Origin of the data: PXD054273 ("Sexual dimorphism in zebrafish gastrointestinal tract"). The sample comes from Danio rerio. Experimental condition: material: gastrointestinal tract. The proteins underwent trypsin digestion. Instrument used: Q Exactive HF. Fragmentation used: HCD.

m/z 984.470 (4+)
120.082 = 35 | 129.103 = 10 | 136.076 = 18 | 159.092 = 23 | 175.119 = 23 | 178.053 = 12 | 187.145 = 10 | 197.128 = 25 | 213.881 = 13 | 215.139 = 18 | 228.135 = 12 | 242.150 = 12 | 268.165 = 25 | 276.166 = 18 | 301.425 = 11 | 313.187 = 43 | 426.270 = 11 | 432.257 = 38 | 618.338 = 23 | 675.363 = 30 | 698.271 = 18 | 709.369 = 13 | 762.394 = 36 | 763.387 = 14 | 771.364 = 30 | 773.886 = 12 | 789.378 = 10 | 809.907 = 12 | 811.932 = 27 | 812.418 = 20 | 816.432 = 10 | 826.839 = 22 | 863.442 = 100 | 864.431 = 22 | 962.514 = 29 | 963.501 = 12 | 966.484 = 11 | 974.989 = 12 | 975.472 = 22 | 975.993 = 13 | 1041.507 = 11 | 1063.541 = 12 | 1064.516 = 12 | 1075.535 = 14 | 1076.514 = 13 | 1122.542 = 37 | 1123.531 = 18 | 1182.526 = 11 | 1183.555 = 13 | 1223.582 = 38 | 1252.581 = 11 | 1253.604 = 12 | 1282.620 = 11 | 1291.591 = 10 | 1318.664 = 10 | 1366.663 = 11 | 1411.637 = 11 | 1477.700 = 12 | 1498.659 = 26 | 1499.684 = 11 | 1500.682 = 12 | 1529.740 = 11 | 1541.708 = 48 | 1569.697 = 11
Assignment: LTAPASLNAHVSPVC(+57.02)LAEASDNFASGMTC(+57.02)VTSGWGVTR (90%)
Formula: C167H264N48O56S3
Share of listed intensity explained: 50%
Bond coverage: 15 of 37
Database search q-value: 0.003
Taxon: Danio rerio
Measured neutral mass: 3933.851 Da
Labelled peaks:
120.082 → imm(F)
159.092 → imm(W)
175.119 → y1
187.145 → a2
197.128 → b2-18
215.139 → b2
228.135 → int LN
268.165 → b3-18
276.166 → y2
432.257 → y4
618.338 → y5
675.363 → y6
762.394 → y7
816.432 → b16^2
863.442 → y8
962.514 → y9
1122.542 → y10
1183.555 → b23^2
1223.582 → y11
1253.604 → b25-18^2
1282.620 → b26-17^2
1411.637 → y13
1498.659 → y14
1569.697 → y15